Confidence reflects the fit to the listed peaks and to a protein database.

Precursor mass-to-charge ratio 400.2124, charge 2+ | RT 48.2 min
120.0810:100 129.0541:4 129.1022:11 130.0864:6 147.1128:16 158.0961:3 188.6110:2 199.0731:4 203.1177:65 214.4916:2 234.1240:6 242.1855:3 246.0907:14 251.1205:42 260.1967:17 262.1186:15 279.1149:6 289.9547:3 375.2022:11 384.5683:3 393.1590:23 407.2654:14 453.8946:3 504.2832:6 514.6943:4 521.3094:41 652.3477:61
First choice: FMNFLK (90%); or FMNFIK (5%)
Molecular formula: C39H58N8O8S; Calculated mass: 798.4098 Da; Explained intensity: 81%; Cleavages seen: 5 of 5; Neutral mass: 798.410 Da; Order taken from the database: none
Fragment ions, assuming the first:
m/z 147.1128: y(1)+
m/z 260.1967: y(2)+
m/z 407.2654: y(3)+
m/z 521.3094: y(4)+
m/z 652.3477: y(5)+
m/z 279.1149: b(2)+
m/z 393.1590: b(3)+
m/z 129.1022: y(1)-H2O+
m/z 130.0864: y(1)-NH3+
m/z 242.1855: y(2)-H2O+
m/z 504.2832: y(4)-NH3+
m/z 251.1205: a(2)+
m/z 234.1240: int(NF-CO)
m/z 246.0907: int(MN)
m/z 262.1186: int(NF)
m/z 375.2022: int(NFL)
m/z 120.0810: imm F

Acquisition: Organism(s): Homo sapiens. The protein sample was treated with trypsin for digestion. Fragmentation was done with HCD.